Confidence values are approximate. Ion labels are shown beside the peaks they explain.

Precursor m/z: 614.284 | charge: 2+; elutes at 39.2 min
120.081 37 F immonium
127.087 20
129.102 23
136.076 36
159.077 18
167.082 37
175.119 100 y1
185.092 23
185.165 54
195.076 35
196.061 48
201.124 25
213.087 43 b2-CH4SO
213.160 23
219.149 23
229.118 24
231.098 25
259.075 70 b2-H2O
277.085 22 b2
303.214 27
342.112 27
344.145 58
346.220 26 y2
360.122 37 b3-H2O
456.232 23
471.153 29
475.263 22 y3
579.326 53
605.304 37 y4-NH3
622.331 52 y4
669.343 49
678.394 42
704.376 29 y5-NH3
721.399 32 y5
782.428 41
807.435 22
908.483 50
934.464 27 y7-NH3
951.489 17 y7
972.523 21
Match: EM[Oxidation]TEVFEK[Carbamyl]R (confidence 90%)
Modifications: oxidation on M2 and carbamylation on K8
Molecular formula: C51H82N14O19S
Calculated mass: 1226.5601 Da
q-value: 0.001
From protein: Septin-type G domain-containing protein (PTSG_07215, F2UEE2)
Position in protein: 335-343
Protein's organism: Salpingoeca rosetta
Observed mass: 1226.553 Da

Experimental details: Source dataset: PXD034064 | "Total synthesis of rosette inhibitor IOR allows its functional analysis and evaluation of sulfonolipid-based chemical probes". The sample was digested using trypsin.